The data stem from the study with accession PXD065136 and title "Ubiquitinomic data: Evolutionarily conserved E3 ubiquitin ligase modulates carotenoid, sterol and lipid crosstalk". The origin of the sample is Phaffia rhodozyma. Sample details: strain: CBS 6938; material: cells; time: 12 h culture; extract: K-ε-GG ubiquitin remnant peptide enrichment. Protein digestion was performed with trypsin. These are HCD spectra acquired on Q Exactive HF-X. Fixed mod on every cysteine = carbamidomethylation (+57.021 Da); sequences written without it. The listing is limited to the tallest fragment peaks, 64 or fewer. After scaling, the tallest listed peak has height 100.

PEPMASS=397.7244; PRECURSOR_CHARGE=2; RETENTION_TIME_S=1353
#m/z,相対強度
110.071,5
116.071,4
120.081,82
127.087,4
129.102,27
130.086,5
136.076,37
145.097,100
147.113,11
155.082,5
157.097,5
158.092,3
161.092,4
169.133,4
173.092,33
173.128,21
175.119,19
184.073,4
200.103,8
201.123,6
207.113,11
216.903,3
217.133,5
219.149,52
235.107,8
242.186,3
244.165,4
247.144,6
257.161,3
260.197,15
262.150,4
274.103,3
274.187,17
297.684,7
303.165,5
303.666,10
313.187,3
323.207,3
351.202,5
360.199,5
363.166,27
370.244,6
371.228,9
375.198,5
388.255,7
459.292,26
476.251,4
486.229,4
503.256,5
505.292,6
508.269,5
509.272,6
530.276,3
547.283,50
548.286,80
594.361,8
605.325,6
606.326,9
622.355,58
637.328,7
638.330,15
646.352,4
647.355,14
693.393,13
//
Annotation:
147.113,y1 +K
260.197,y2 +L
388.255,y3 +Q
459.292,y4 +A
622.355,y5 +Y
693.393,y6 +A
173.092,b2 +TA
129.102,y1-18
130.086,y1-17
242.186,y2-18
370.244,y3-18
371.228,y3-17
605.325,y5-17
303.165,y5-17(2+)
155.082,b2-18
145.097,a2
313.187,internal AQL
363.166,internal YAQ
476.251,internal YAQL
136.076,immonium Y
Best hit: TAYAQLK
Match confidence: 99%
Mods: none; Calculated monoisotopic mass: 793.4334 Da; Matched intensity: 43%; Backbone bonds with an ion: 6 of 6; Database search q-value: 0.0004